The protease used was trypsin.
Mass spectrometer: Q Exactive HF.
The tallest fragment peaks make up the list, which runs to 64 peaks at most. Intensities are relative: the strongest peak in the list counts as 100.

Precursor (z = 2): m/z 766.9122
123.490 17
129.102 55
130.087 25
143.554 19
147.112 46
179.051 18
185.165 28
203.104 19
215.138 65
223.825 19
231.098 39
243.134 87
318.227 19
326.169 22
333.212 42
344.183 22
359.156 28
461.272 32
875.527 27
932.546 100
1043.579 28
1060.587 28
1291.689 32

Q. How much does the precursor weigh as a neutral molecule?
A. 1531.810 Da, found by subtracting 1.00728 from the m/z and multiplying the difference by 2.

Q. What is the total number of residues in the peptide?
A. It has 14 residues.

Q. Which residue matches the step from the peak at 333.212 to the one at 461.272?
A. The spacing of 128.060 matches glutamine (Q), whose residue mass is 128.059.

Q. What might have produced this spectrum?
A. IETEQGTSILQSVK
Confidence: 0.99

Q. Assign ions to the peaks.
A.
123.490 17 unknown
129.102 55 y1-H2O
130.087 25 y1-NH3
143.554 19 unknown
147.112 46 y1
179.051 18 unknown
185.165 28 unknown
203.104 19 internal ET-CO
215.138 65 a2
223.825 19 unknown
231.098 39 internal ET
243.134 87 b2
318.227 19 unknown
326.169 22 b3-H2O
333.212 42 y3
344.183 22 b3
359.156 28 internal TEQ
461.272 32 y4
875.527 27 y8
932.546 100 y9
1043.579 28 y10-NH3
1060.587 28 y10
1291.689 32 unknown

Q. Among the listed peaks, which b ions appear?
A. b2 and b3.

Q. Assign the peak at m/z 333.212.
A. That's y3 at m/z 333.212, in other words the last 3 residues (SVK), charge 1+.

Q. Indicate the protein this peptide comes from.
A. Family with sequence similarity 185 member A (FAM185A, G3MX48), residues 167 to 180.

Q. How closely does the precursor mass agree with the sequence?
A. The mass error is +0.3 ppm, as the calculated m/z is 766.9120.